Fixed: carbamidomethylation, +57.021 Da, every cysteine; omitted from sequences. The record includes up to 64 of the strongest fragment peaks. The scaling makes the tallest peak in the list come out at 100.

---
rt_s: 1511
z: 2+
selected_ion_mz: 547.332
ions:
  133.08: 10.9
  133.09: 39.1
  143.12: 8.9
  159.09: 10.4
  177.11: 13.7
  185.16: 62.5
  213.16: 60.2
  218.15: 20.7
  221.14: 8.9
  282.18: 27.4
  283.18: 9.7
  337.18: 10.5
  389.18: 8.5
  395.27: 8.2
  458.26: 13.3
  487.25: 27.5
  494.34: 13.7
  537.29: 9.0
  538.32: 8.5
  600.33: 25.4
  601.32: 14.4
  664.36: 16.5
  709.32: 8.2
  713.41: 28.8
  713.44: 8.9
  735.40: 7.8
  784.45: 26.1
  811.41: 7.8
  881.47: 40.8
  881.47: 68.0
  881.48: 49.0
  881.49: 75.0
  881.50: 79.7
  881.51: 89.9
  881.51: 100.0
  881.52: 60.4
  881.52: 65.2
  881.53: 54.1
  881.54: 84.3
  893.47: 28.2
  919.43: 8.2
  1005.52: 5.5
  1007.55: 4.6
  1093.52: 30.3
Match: IVPALLGPDAK
Confidence in the match: 99%
Molecular formula: C51H88N12O14; Theoretical neutral mass: 1092.6543 Da; Matched intensity: 29%; Neutral mass: 1092.649 Da
Identified fragments:
185.16  a2+
213.16  b2+
218.15  y2+
282.18  int. PAL
487.25  y5+
494.34  b5+
538.32  p-H2O++
600.33  y6+
713.41  y7+
784.45  y8+
881.51  y9+

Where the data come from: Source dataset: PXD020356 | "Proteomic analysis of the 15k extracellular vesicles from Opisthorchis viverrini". organism=Opisthorchis viverrini. Sample details: material: extracellular vesicles pelleting at 15,000 g (microvesicles); extract: EV cargo (luminal) proteins. The digestion used trypsin. MS/MS acquired on TripleTOF 6600.